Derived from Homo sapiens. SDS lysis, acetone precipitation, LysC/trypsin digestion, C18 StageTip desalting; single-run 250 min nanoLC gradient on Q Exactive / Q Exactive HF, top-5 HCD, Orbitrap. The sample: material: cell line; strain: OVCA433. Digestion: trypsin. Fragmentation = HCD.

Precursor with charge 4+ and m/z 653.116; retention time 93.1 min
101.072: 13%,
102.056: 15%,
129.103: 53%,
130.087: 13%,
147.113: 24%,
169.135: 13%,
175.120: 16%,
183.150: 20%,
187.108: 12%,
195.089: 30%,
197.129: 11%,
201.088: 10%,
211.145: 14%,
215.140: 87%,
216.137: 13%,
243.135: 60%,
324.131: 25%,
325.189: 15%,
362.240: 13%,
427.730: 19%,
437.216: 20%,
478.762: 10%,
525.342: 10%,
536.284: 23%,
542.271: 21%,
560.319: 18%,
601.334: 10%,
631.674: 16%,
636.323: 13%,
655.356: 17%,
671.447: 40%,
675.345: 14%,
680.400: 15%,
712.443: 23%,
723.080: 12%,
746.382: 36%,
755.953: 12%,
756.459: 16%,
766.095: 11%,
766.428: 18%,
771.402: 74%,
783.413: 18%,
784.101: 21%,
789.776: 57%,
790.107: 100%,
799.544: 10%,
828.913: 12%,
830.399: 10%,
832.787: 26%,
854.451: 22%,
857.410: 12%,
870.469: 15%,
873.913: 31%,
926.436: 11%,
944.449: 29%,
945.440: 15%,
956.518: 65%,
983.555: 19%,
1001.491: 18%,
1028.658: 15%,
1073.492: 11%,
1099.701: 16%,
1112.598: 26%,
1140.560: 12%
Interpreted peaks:
  147.113 y1
  362.240 y3
  671.447 y6
  799.544 y7
  1028.658 y9
  712.443 y13++
  755.953 y14++
  723.080 y20+++
  766.095 y21+++
  789.776 y22+++
  832.787 y23+++
  243.135 b2
  129.103 y1-H2O
  130.087 y1-NH3
  215.140 a2
  325.189 int(PVQ)
  525.342 int(PLVSK)
  101.072 imm. Q
  102.056 imm. E
  756.459 y14++ isotope
  766.428 y21+++ isotope
  790.107 y22+++ isotope
Proposed peptides:
#1 LEAEEGRNSLSPVQATQKPLVSKK (prob. 99%)
PTMs: none | Theoretical neutral mass: 2608.4184 Da | Protein match: Ladinin-1 (LAD1, O00515) | Residues: 113-136 | Organism: Homo sapiens | Observed mass: 2608.435 Da | Residues whose order the peaks leave open: E5-L10, P12-A15, T16-Q17, P19-V21, S22-K23